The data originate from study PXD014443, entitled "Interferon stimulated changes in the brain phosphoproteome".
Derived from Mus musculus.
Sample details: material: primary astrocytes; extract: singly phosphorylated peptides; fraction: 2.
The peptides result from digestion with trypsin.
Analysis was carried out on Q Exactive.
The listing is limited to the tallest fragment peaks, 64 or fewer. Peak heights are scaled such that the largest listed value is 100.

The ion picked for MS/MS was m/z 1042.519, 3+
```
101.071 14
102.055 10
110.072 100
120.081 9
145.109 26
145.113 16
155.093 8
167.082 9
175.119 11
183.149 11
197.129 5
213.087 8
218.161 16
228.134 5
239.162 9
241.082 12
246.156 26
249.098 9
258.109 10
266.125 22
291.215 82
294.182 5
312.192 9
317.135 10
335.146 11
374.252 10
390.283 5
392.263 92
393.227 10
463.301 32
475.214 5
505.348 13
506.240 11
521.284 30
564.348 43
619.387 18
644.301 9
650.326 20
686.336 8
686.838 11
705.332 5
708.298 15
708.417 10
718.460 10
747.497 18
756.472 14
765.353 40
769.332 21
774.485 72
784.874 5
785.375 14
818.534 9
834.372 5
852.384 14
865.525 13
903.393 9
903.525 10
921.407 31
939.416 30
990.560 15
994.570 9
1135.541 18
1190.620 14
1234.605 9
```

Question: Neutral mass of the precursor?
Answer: Computed: 3124.535 Da. Method: (m/z − 1.00728) × 3.

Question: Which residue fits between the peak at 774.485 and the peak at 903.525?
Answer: The residue matching the gap of 129.040 is glutamate (E), residue mass 129.043.

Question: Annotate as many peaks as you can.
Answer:
291.215  y1
392.263  y2
463.301  y3
564.348  y4
774.485  y6
903.525  y7
990.560  y8
246.156  b1
393.227  b2
521.284  b3
650.326  b4
765.353  b5
852.384  b6
939.416  b7
1135.541  b9
1234.605  b10
686.336  b11++
374.252  y2-H2O
756.472  y6-H2O
834.372  b6-H2O
921.407  b7-H2O
784.874  b13-H3PO4++
218.161  a1
197.129  int PV
258.109  int QE
266.125  int HQ
294.182  int PLT-H2O
312.192  int PLT
101.071  Imm-Q
102.055  Imm-E
110.072  Imm-H
120.081  Imm-F
145.109  intact tag
686.838  b11++ isotope

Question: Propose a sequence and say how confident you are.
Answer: [iTRAQ4plex]-TFQEDSSPVVHQS[Phospho]LQEVSEPLTATK[iTRAQ4plex]
Conf.: confident, 99%

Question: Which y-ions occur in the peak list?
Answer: y1, y2, y3, y4, y6, y7 and y8.

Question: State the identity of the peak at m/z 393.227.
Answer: Peak at m/z 393.227, assigned b2: the first 2 residues (TF), charge 1+.

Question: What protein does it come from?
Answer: Tyrosine-protein phosphatase non-receptor type 14 (Ptpn14, Q62130), residues 608 to 632; it is shared, with other genes numbering 1.